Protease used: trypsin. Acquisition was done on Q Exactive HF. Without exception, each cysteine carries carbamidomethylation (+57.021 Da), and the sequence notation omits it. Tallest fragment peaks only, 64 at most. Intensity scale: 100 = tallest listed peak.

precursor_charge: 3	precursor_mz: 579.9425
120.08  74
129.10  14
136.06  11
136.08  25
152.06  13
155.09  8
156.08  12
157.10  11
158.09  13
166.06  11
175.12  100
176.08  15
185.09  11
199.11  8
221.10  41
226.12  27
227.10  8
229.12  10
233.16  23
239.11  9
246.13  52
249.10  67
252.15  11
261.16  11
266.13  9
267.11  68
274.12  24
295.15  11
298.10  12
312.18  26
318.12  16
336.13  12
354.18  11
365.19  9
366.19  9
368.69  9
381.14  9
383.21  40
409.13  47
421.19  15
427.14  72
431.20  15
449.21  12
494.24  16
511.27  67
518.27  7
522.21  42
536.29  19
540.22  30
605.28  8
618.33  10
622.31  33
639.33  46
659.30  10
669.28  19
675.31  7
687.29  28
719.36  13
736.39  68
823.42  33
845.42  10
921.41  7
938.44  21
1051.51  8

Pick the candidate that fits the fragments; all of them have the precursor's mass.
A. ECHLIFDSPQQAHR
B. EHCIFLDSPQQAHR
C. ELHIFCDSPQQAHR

Best fit: B
b and y ions that find a matching peak: 11 for A, 13 for B and 9 for C.

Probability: 0.99
Fragment annotation: 120.08 immonium F, 157.10 SP-CO internal, 158.09 y_1-NH3, 175.12 y_1, 185.09 SP internal, 226.12 PQ internal, 229.12 LD internal, 233.16 IF-CO internal, 239.11 a_2, 246.13 CI-CO internal, 249.10 b_2-H2O, 261.16 IF internal, 267.11 b_2, 274.12 CI internal, 295.15 y_2-NH3, 298.10 HC internal, 312.18 y_2, 354.18 PQQ internal, 366.19 y_3-NH3, 368.69 y_6++, 383.21 y_3, 409.13 b_3-H2O, 421.19 CIF internal, 427.14 b_3, 494.24 y_4-NH3, 511.27 y_4, 522.21 b_4-H2O, 540.22 b_4, 622.31 y_5-NH3, 639.33 y_5, 659.30 a_5, 669.28 b_5-H2O, 687.29 b_5, 719.36 y_6-NH3, 736.39 y_6, 823.42 y_7, 921.41 y_8-NH3, 938.44 y_8